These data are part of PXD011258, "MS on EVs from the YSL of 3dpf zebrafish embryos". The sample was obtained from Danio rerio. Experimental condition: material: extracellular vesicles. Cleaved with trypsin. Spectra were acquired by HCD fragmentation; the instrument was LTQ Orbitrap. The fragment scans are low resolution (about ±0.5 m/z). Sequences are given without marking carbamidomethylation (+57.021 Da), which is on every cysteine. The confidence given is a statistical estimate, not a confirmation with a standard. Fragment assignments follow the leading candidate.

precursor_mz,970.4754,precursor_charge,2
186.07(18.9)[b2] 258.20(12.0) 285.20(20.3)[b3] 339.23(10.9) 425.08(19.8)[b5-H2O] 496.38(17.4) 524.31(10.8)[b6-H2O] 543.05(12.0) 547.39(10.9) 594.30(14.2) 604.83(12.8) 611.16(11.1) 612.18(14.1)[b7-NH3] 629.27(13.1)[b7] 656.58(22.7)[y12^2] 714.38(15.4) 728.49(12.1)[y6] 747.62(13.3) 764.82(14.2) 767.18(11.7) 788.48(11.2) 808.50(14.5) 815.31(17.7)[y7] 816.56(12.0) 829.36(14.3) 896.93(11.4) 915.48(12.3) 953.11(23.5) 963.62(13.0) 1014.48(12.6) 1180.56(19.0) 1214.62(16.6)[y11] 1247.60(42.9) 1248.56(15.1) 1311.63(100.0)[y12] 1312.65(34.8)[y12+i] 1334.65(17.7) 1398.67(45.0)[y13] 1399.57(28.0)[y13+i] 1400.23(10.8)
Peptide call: NAVGTVSPPSQSSGYIM[+15.9949]TK
Certainty: probable, 90%
Next best: n/a
PTMs: oxidation on M17
Mass error: +0.3 ppm
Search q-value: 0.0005
Organism: Danio rerio
Residues the ladder does not order: N1-A2, G4-V6, P9-S12, G14-K19